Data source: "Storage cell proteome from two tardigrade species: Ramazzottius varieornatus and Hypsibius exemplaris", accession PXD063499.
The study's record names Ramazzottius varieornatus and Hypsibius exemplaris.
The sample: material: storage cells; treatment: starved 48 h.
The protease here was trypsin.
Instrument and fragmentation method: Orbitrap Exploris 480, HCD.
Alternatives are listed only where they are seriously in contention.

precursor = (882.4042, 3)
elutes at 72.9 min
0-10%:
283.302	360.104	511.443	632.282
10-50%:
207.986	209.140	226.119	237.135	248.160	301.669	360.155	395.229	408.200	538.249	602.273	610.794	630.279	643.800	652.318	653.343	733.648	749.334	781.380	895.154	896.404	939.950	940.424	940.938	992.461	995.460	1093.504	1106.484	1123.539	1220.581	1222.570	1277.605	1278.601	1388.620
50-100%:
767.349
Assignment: HVGNPFDPQTM(ox)QGPQVDEEQFTK
Conf.: 99%
Backbone bonds with an ion: 14 of 22 | Neutral mass: 2644.191 Da
Peak assignments: 209.140 [a2] | 226.119 [int PQ] | 237.135 [b2] | 248.160 [y2] | 360.155 [int PFD] | 395.229 [y3] | 408.200 [b4] | 538.249 [b10-H2O 2+] | 610.794 [y10 2+] | 652.318 [b6] | 749.334 [b7-H2O] | 767.349 [b7] | 781.380 [y6] | 896.404 [y7] | 992.461 [b9] | 995.460 [y8] | 1093.504 [b10] | 1123.539 [y9] | 1220.581 [y10] | 1277.605 [y11] | 1278.601 [y11 13C]